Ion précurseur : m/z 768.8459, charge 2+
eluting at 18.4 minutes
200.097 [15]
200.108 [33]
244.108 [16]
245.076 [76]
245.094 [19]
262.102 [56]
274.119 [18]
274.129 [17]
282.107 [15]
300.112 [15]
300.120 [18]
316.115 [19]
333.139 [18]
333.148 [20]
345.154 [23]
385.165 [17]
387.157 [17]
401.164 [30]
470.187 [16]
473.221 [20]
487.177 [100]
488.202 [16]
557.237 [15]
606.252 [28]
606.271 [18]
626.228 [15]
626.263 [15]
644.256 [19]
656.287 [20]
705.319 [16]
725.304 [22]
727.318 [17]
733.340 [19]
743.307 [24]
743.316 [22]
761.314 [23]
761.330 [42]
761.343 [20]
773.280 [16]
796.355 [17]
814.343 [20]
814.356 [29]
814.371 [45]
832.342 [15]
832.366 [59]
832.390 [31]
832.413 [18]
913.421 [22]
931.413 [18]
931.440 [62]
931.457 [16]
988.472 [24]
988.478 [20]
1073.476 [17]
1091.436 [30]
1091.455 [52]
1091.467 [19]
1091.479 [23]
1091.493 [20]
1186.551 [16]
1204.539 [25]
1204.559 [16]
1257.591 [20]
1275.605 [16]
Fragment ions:
  262.102 y2+
  333.139 y3+
  606.252 y6+
  705.319 y7+
  387.157 b4+
  488.202 b5+
  761.330 b8+
  832.366 b9+
  931.440 b10+
  988.472 b11+
  1091.467 b12+
  1204.559 b13+
  1275.605 b14+
  245.076 y2-NH3+
  316.115 y3-NH3+
  470.187 b5-H2O+
  644.256 b7-H2O+
  743.316 b8-H2O+
  814.356 b9-H2O+
  913.421 b10-H2O+
  1073.476 b12-H2O+
  1186.551 b13-H2O+
  1257.591 b14-H2O+
  733.340 a8+
  282.107 int. PSD-H2O
  300.120 int. PSD
  401.164 int. PSDT
Sequences that fit:
1. SPSDTSSVAVGCLAQD 99%
PTMs: none; Formula: C61H101N17O27S; Precursor mass error: -0.1 ppm; Intensity explained: 46%; Cleavages seen: 9 of 15; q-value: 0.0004; Organism: Homo sapiens; Neutral mass: 1535.677 Da

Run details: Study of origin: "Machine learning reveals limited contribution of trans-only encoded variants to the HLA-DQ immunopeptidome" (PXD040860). Material from Homo sapiens was analysed. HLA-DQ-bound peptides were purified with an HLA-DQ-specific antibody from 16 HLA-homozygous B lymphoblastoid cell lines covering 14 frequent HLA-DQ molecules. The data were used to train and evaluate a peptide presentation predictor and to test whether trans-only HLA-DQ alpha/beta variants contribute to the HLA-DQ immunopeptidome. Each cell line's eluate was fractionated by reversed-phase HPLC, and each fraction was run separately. Conditions of this sample: run type: fraction series; strain: IHW09090; material: HLA-homozygous B lymphoblastoid cells; medium: RPMI with 15% fetal bovine serum and sodium pyruvate; extract: HLA-DQ-bound peptides (SPVL3 antibody affinity eluate); fraction: RP-HPLC fraction 20. Protease treatment was omitted before the peptides were measured. The instrument in this experiment was TripleTOF 5600.